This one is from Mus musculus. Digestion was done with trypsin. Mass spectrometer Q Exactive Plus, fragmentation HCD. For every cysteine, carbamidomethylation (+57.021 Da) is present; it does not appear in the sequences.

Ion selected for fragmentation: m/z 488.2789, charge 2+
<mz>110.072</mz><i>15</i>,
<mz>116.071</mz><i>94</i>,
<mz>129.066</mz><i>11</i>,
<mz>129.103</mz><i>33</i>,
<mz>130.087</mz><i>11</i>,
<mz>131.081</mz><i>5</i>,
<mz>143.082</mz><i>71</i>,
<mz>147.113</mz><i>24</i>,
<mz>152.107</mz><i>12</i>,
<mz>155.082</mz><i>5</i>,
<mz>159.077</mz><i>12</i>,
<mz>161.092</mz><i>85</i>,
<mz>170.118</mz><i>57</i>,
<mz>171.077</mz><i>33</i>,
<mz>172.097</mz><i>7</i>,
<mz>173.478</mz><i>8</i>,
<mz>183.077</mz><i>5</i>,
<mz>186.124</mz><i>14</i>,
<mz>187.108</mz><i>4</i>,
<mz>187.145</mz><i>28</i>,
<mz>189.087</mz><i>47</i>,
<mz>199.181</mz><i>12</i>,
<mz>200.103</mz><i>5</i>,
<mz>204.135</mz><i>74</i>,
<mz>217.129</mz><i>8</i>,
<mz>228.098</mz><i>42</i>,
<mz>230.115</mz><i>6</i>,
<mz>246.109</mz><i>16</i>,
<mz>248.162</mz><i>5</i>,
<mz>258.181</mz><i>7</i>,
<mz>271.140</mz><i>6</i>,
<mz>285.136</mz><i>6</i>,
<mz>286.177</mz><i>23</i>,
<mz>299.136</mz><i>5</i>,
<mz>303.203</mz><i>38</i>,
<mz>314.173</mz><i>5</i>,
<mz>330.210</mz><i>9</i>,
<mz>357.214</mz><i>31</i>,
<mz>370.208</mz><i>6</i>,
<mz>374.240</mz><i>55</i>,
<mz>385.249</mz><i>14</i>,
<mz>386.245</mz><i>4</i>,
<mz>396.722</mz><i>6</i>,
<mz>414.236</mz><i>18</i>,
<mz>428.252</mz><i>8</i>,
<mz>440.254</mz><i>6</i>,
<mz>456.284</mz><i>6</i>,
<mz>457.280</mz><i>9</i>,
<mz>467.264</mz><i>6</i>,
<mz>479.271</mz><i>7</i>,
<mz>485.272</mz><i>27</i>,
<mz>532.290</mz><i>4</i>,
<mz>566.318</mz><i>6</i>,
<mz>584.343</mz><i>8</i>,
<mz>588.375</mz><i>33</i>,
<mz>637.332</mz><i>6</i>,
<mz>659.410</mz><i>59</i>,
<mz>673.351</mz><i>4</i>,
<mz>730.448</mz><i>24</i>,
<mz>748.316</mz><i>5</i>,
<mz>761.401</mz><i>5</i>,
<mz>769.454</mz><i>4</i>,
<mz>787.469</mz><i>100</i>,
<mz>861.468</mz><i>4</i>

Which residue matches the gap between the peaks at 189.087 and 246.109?
gap=57.022; residue=glycine (G); residue mass=57.021

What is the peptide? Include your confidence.
#1 STGAAK(hib)AVGK (90%)

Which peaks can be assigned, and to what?
147.113 y1 | 204.135 y2 | 303.203 y3 | 374.240 y4 | 588.375 y5 | 659.410 y6 | 330.210 y6(2+) | 730.448 y7 | 787.469 y8 | 189.087 b2 | 246.109 b3 | 673.351 b7 | 129.103 y1-18 | 130.087 y1-17 | 186.124 y2-18 | 187.108 y2-17 | 286.177 y3-17 | 357.214 y4-17 | 171.077 b2-18 | 228.098 b3-18 | 299.136 b4-18 | 161.092 a2 | 479.271 precursor-18(2+) | 129.066 int(GA) | 131.081 int(TG-28) | 143.082 int(AA) | 159.077 int(TG) | 200.103 int(GAA) | 230.115 int(TGA) | 414.236 int(GAAK(hib)) | 428.252 int(AAK(hib)A) | 456.284 int(AK(hib)AV)

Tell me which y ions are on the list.
y1, y2, y3, y4, y5, y6, y7 and y8.

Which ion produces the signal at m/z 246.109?
It is b3 at m/z 246.109: the first 3 residues (STG), charge 1+.

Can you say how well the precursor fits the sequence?
Using the theoretical m/z of 488.2771, one obtains an error of +3.7 ppm.